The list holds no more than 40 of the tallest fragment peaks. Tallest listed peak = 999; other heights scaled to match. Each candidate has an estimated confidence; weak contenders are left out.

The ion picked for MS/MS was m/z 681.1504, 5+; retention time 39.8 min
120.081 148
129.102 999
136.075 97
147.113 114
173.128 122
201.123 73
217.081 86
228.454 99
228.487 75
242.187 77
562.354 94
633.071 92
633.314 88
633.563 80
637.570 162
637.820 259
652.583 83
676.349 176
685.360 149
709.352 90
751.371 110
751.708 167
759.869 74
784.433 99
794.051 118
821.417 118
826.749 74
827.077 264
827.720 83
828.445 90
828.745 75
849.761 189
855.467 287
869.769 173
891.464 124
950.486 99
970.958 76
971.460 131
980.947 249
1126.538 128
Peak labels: y13++ at 709.35 | y14++ at 759.87 | y18++ at 970.96 | y21++ at 1126.54 | y21+++ at 751.37 | y24+++ at 849.76 | b6 at 685.36 | b7 at 784.43 | b8 at 855.47 | y21+++ 13C at 751.71 | y18++ 13C at 971.46
Call: LRGTQEVAPPTPLTPTSHTANTSPRPVSGM[+15.9949]ER
Conf.: weak, 60%
Other contenders: none in contention
Precursor neutral mass: 3400.716 Da

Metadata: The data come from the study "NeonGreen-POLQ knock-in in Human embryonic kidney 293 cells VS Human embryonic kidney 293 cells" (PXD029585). The origin of the sample is Homo sapiens. Experimental condition: strain: HEK-293T; material: nuclear extract; extract: mNeonGreen-Trap immunoprecipitation. The proteins had been digested by trypsin. Fragmentation was carried out by HCD, with Orbitrap Exploris 480 as the instrument.